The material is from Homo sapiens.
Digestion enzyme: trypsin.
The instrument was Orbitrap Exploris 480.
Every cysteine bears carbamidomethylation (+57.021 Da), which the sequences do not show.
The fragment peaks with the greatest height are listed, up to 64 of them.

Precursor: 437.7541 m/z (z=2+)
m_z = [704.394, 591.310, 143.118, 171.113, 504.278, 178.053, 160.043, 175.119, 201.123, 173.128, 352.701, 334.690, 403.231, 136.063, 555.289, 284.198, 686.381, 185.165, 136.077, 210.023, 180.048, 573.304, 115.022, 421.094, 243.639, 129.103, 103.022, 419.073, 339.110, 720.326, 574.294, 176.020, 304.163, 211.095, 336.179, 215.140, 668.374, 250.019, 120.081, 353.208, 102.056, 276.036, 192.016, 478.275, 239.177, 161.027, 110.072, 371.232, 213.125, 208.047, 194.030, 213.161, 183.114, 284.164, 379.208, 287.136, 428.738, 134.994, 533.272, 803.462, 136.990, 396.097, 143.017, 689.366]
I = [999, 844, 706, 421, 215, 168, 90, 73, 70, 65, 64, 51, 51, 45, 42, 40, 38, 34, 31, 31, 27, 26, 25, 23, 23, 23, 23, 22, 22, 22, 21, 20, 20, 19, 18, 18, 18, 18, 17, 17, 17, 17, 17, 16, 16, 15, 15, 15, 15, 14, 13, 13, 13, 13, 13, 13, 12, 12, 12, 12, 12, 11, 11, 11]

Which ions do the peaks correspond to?
175.12 [y1 +R], 304.16 [y2 +E], 403.23 [y3 +V], 504.28 [y4 +T], 591.31 [y5 +S], 704.39 [y6 +I], 352.70 [y6^2], 803.46 [y7 +V], 171.11 [b2 +AV], 284.20 [b3 +I], 371.23 [b4 +S], 287.14 [y2-17], 243.64 [y4-18^2], 573.30 [y5-18], 686.38 [y6-18], 143.12 [a2], 173.13 [int. IS-28], 183.11 [int. IS-18], 185.17 [int. VI-28], 201.12 [int. IS], 213.16 [int. VI], 102.06 [E immonium]

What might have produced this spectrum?
AVISTVER (confident)

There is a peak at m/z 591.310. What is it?
The peak at m/z 591.310 is assigned to y5, which represents the last 5 residues (STVER), charge 1+.